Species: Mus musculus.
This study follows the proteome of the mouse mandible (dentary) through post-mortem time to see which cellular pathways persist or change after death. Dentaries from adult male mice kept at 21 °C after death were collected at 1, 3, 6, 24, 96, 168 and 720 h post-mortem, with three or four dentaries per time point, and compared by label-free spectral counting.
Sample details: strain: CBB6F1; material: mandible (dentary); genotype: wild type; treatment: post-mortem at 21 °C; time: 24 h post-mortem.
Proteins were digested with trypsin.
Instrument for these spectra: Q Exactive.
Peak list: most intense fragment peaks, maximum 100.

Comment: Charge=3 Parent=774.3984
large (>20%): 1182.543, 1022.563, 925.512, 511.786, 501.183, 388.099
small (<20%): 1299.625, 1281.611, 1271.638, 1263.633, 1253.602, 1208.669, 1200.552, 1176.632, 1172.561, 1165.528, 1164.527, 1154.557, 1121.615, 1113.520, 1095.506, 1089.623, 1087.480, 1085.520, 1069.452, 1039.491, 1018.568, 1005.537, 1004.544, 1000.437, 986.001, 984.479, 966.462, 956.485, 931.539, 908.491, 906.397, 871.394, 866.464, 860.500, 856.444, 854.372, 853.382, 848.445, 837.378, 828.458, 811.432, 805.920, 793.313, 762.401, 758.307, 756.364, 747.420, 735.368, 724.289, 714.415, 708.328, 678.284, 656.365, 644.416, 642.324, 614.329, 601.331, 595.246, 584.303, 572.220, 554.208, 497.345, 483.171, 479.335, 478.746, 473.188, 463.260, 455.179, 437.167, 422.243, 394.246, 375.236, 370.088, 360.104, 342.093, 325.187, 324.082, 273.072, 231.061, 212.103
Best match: LYLDHNDLESVPPNLPESLR
Match probability: 99%
Modified residues: none | Formula: C103H161N27O34 | Monoisotopic mass: 2320.1699 Da | Error: +1.5 ppm | Matched intensity: 63% | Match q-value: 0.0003 | Source protein: Mimecan (Ogn, Q62000) | Residues: 218-237 | Taxon: Mus musculus | Observed mass: 2320.173 Da
Fragment ions: 212.103 -> internal PN, 325.187 -> internal PNL, 375.236 -> y3, 422.243 -> internal PPNL, 463.260 -> y8²⁺, 511.786 -> y9²⁺, 584.303 -> y5-NH3, 601.331 -> y5, 614.329 -> a5, 642.324 -> b5, 714.415 -> y6, 756.364 -> b6, 811.432 -> y7-NH3, 828.458 -> y7, 853.382 -> b7-H2O, 854.372 -> b7-NH3, 871.394 -> b7, 908.491 -> y8-NH3, 925.512 -> y8, 956.485 -> a8, 984.479 -> b8, 1004.544 -> y9-H2O, 1005.537 -> y9-NH3, 1022.563 -> y9, 1085.520 -> a9, 1095.506 -> b9-H2O, 1113.520 -> b9, 1172.561 -> a10, 1182.543 -> b10-H2O, 1200.552 -> b10, 1208.669 -> y11, 1281.611 -> b11-H2O, 1299.625 -> b11